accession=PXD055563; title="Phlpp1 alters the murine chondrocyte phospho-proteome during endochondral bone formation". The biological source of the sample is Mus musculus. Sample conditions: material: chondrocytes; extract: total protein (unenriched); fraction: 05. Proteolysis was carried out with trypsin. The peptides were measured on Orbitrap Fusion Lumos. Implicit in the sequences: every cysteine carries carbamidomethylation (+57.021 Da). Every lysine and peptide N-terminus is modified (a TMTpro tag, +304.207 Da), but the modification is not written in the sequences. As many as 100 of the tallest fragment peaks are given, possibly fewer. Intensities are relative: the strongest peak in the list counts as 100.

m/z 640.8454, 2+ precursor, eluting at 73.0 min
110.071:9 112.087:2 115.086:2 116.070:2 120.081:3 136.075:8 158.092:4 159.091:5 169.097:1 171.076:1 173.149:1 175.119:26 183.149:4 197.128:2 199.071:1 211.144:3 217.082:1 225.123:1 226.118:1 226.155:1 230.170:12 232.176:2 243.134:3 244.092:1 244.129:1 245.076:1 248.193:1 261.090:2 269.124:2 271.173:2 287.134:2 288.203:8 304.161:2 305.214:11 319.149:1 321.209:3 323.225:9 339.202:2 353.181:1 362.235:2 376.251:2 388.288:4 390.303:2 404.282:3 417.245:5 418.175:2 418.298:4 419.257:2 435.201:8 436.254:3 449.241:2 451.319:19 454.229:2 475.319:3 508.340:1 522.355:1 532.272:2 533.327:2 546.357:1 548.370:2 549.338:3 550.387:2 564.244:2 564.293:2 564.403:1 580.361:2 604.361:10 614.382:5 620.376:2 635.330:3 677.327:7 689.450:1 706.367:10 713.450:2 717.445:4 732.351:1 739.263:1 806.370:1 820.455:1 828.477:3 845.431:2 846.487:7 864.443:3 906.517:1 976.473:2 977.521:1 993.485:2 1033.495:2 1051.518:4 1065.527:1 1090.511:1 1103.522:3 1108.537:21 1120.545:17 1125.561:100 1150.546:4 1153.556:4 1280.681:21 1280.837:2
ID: GLEIEMER, probability 0.99
Mods: only the fixed ones; Formula: C48[13C]7H94N12[15N]2O18S; Precursor error: -0.3 ppm; Source protein: Polycystin-2 (Pkd2, O35245); Protein's organism: Mus musculus; Observed mass: 1279.676 Da; Stretches of unproven order: none
Peak identities: 112.087 imm. R-NH3 | 158.092 y1-NH3 | 175.119 y1 | 287.134 y2-NH3 | 304.161 y2 | 305.214 tag ion | 362.235 b1 | 418.175 y3-NH3 | 435.201 y3 | 475.319 b2 | 564.244 y4 | 604.361 b3 | 677.327 y5 | 689.450 a4 | 717.445 b4 | 806.370 y6 | 828.477 b5-H2O | 846.487 b5 | 977.521 b6 | 1280.681 precursor